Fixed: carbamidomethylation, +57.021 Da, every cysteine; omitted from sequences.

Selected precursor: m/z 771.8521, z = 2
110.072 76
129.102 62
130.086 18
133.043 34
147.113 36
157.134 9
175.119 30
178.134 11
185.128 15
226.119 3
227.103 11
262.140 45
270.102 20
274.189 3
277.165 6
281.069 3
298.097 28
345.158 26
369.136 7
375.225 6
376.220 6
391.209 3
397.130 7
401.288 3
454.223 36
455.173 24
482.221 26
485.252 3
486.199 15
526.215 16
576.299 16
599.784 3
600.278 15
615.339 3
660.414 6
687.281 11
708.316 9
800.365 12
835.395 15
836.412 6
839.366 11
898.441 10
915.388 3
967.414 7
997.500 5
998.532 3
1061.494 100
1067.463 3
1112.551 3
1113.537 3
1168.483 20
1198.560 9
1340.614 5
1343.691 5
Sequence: IACHPEMQSNIDK
Probability: 99%
Mods: only the fixed ones; Chemical formula: C63H103N19O22S2; Intensity explained: 77%; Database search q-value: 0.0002; Observed mass: 1541.690 Da
Identified fragments:
immonium H: 110.07
y1-H2O: 129.10
y1-NH3: 130.09
immonium C(cam): 133.04
y1: 147.11
a2: 157.13
b2: 185.13
internal PE: 227.10
y2: 262.14
internal CH-CO: 270.10
internal CH: 298.10
b3: 345.16
internal ACH: 369.14
y3: 375.23
a4: 454.22
b4: 482.22
internal PEMQ: 486.20
y5: 576.30
y10++: 599.78
internal PEMQSN: 687.28
b6: 708.32
y7: 835.40
b7: 839.37
b8: 967.41
y9: 1061.49
b10: 1168.48
y10: 1198.56

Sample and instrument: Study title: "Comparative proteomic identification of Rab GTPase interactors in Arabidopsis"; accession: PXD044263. Derived from Arabidopsis thaliana. Sample details: strain: Col-0; material: roots; treatment: naphthyl acetic acid; dose: 5 µM; time: 3 days after treatment (17 days growth); medium: 0.3x Murashige and Skoog, 1% sucrose, liquid; extract: anti-GFP co-immunoprecipitation of crosslinked microsomes. Protease used: trypsin. Note that the instrument was Q Exactive.